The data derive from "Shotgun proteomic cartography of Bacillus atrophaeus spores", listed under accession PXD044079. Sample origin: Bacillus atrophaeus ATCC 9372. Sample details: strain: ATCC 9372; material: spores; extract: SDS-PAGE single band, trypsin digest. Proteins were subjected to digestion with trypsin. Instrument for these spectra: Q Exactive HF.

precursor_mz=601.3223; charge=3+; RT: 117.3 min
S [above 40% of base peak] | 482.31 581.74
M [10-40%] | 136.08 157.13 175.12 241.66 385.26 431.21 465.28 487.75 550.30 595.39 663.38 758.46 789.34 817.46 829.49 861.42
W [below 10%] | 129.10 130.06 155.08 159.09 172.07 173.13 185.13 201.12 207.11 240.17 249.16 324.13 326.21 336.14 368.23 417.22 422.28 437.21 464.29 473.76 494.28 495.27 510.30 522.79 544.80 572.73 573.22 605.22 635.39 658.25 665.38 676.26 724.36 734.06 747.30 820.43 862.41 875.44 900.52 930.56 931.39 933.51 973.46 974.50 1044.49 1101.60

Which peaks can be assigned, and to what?
175.12,y(1)
385.26,y(3)
482.31,y(4)
241.66,y(4)++
595.39,y(5)
758.46,y(6)
829.49,y(7)
900.52,y(8)
185.13,b(2)
789.34,b(7)
973.46,b(9)
1044.49,b(10)
368.23,y(3)-NH3
464.29,y(4)-H2O
465.28,y(4)-NH3
157.13,a(2)
136.08,Imm-Y

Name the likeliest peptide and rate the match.
ALIDTC(cam)DLAAYIPPLR
Chance of being right: 99%
Next best: none

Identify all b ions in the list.
b2, b7, b9 and b10.

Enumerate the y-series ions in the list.
y1, y3, y4, y5, y6, y7 and y8.

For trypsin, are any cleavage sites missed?
The peptide contains none.